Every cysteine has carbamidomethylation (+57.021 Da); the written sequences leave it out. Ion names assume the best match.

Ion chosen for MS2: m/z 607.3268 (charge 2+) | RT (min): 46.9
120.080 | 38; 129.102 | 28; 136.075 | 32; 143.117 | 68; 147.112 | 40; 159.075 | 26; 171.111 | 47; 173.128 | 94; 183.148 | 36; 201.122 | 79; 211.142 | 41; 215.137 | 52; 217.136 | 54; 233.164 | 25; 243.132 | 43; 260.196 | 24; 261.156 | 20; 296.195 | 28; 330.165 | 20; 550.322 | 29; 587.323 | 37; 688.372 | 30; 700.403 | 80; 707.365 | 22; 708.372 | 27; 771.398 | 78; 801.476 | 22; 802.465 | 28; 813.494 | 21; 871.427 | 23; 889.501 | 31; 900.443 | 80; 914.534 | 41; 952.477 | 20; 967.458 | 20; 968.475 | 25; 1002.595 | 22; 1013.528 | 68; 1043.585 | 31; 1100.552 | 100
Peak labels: y(1)+ +K at 147.112 | y(2)+ +I at 260.196 | y(6)+ at 771.398 | y(7)+ +E at 900.443 | y(8)+ +L at 1013.528 | y(9)+ +S at 1100.552 | b(2)+ +IS at 201.122 | y(1)-H2O+ at 129.102 | b(3)-H2O+ at 296.195 | a(2)+ at 173.128 | internal-LE-CO at 215.137 | internal-FI-CO at 233.164 | internal-LE at 243.132 | internal-FI at 261.156 | internal-SLE at 330.165 | Imm-F at 120.080 | Imm-Y at 136.075
Leading candidate: ISLEYSNFIK 0.99
Elemental formula: C57H88N12O17; Monoisotopic mass: 1212.6390 Da; Matched intensity: 52%; Bond coverage: 6 of 9; Source protein: DUF3452 domain-containing protein (C50B6.3, H2L2E3); Precursor neutral mass: 1212.639 Da; Order not fixed by the main ion series: Y5-F8

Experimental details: Source organism: Caenorhabditis elegans. The sample: material: embryos; treatment: heat stress (26 °C); extract: GFP-Trap immunoprecipitation. Enzyme used for proteolysis: trypsin. Instrument: Orbitrap Exploris 480; fragmentation: HCD.